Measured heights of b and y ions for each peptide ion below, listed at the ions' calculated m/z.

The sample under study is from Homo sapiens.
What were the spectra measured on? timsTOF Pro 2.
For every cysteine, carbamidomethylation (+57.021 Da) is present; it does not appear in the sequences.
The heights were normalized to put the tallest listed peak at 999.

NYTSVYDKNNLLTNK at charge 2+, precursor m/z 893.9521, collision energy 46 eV
1. Ion at 261.156, int. 471 <y2>
2. Ion at 362.203, int. 853 <y3>
3. Ion at 475.287, int. 696 <y4>
4. Ion at 565.262, int. 999 <b5>
5. Ion at 728.325, int. 719 <b6>
6. Ion at 1059.579, int. 494 <y9>
7. Ion at 1199.533, int. 595 <b10>
8. Ion at 1312.617, int. 460 <b11>

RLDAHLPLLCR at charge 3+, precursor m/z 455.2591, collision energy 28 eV
1. Ion at 297.161, int. 697 <b5(2+)>
2. Ion at 329.689, int. 345 <y5(2+)>
3. Ion at 385.219, int. 999 <b3>
4. Ion at 448.234, int. 518 <y3>
5. Ion at 456.257, int. 870 <b4>
6. Ion at 561.318, int. 978 <y4>
7. Ion at 593.315, int. 956 <b5>
8. Ion at 658.370, int. 518 <y5>
9. Ion at 706.399, int. 374 <b6>
10. Ion at 771.455, int. 503 <y6>

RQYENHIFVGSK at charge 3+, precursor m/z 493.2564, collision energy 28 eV
1. Ion at 285.167, int. 300 <b2>
2. Ion at 291.166, int. 243 <y3>
3. Ion at 390.235, int. 342 <y4>
4. Ion at 394.227, int. 257 <y7(2+)>
5. Ion at 414.691, int. 500 <b6(2+)>
6. Ion at 448.230, int. 185 <b3>
7. Ion at 471.233, int. 464 <b7(2+)>
8. Ion at 537.303, int. 218 <y5>
9. Ion at 544.767, int. 314 <b8(2+)>
10. Ion at 577.273, int. 999 <b4>
11. Ion at 594.301, int. 471 <b9(2+)>
12. Ion at 622.812, int. 339 <b10(2+)>
13. Ion at 650.387, int. 375 <y6>
14. Ion at 691.316, int. 492 <b5>
15. Ion at 787.446, int. 225 <y7>
16. Ion at 828.375, int. 257 <b6>
17. Ion at 901.489, int. 271 <y8>
18. Ion at 941.459, int. 86 <b7>
19. Ion at 1030.532, int. 136 <y9>
20. Ion at 1193.595, int. 157 <y10>

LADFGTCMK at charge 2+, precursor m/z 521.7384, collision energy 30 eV
1. Ion at 438.184, int. 533 <y3>
2. Ion at 447.224, int. 999 <b4>
3. Ion at 504.245, int. 619 <b5>
4. Ion at 539.232, int. 426 <y4>
5. Ion at 596.253, int. 166 <y5>
6. Ion at 743.321, int. 266 <y6>
7. Ion at 858.348, int. 886 <y7>
8. Ion at 929.386, int. 386 <y8>

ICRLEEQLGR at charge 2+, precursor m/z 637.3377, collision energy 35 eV
1. Ion at 274.122, int. 999 <b2>
2. Ion at 430.223, int. 590 <b3>
3. Ion at 473.283, int. 819 <y4>
4. Ion at 543.307, int. 915 <b4>
5. Ion at 602.326, int. 349 <y5>
6. Ion at 672.350, int. 746 <b5>
7. Ion at 731.368, int. 614 <y6>
8. Ion at 801.392, int. 722 <b6>
9. Ion at 844.452, int. 470 <y7>
10. Ion at 929.451, int. 554 <b7>
11. Ion at 1042.535, int. 578 <b8>
12. Ion at 1099.556, int. 518 <b9>

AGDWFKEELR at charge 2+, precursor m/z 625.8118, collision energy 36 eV
1. Ion at 417.246, int. 503 <y3>
2. Ion at 430.172, int. 418 <b4>
3. Ion at 546.288, int. 645 <y4>
4. Ion at 674.383, int. 623 <y5>
5. Ion at 705.336, int. 489 <b6>
6. Ion at 821.452, int. 531 <y6>
7. Ion at 963.421, int. 999 <b8>
8. Ion at 1007.531, int. 319 <y7>
9. Ion at 1122.558, int. 283 <y8>

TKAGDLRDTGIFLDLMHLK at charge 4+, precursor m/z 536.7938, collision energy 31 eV
1. Ion at 397.256, int. 800 <y3>
2. Ion at 473.235, int. 383 <b5>
3. Ion at 508.262, int. 999 <b10(2+)>
4. Ion at 528.296, int. 390 <y4>
5. Ion at 564.804, int. 496 <b11(2+)>
6. Ion at 641.380, int. 71 <y5>
7. Ion at 644.360, int. 453 <y11(2+)>
8. Ion at 756.407, int. 319 <y6>
9. Ion at 869.491, int. 574 <y7>
10. Ion at 922.490, int. 588 <y16(2+)>
11. Ion at 958.495, int. 595 <b9>
12. Ion at 999.527, int. 404 <b18(2+)>
13. Ion at 1015.517, int. 468 <b10>
14. Ion at 1016.560, int. 730 <y8>
15. Ion at 1128.601, int. 390 <b11>
16. Ion at 1129.644, int. 340 <y9>
17. Ion at 1275.669, int. 312 <b12>

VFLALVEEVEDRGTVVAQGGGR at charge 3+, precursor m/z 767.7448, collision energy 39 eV
1. Ion at 247.144, int. 999 <b2>
2. Ion at 346.183, int. 652 <y4>
3. Ion at 360.228, int. 275 <b3>
4. Ion at 431.265, int. 565 <b4>
5. Ion at 474.242, int. 536 <y5>
6. Ion at 529.297, int. 565 <y11(2+)>
7. Ion at 544.349, int. 622 <b5>
8. Ion at 545.279, int. 876 <y6>
9. Ion at 643.418, int. 833 <b6>
10. Ion at 644.347, int. 579 <y7>
11. Ion at 651.331, int. 536 <y13(2+)>
12. Ion at 700.866, int. 355 <y14(2+)>
13. Ion at 700.875, int. 514 <b12(2+)>
14. Ion at 743.416, int. 528 <y8>
15. Ion at 765.387, int. 644 <y15(2+)>
16. Ion at 829.908, int. 536 <y16(2+)>
17. Ion at 844.464, int. 449 <y9>
18. Ion at 879.442, int. 652 <y17(2+)>
19. Ion at 901.485, int. 398 <y10>
20. Ion at 901.503, int. 282 <b8>
21. Ion at 935.984, int. 297 <y18(2+)>
22. Ion at 971.503, int. 840 <y19(2+)>
23. Ion at 978.525, int. 456 <b18(2+)>
24. Ion at 1028.045, int. 739 <y20(2+)>

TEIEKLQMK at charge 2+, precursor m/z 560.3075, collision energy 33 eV
1. Ion at 231.098, int. 418 <b2>
2. Ion at 278.153, int. 556 <y2>
3. Ion at 344.182, int. 177 <b3>
4. Ion at 406.212, int. 330 <y3>
5. Ion at 473.224, int. 174 <b4>
6. Ion at 519.296, int. 269 <y4>
7. Ion at 647.391, int. 496 <y5>
8. Ion at 714.403, int. 92 <b6>
9. Ion at 776.433, int. 790 <y6>
10. Ion at 842.462, int. 421 <b7>
11. Ion at 889.518, int. 999 <y7>
12. Ion at 973.502, int. 145 <b8>
13. Ion at 1018.560, int. 198 <y8>

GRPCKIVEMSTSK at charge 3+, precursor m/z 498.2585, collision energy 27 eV
1. Ion at 335.193, int. 911 <y3>
2. Ion at 391.192, int. 977 <y7(2+)>
3. Ion at 422.225, int. 758 <y4>
4. Ion at 471.213, int. 977 <b4>
5. Ion at 553.265, int. 373 <y5>
6. Ion at 599.308, int. 999 <b5>
7. Ion at 682.308, int. 944 <y6>
8. Ion at 781.376, int. 812 <y7>
9. Ion at 894.460, int. 604 <y8>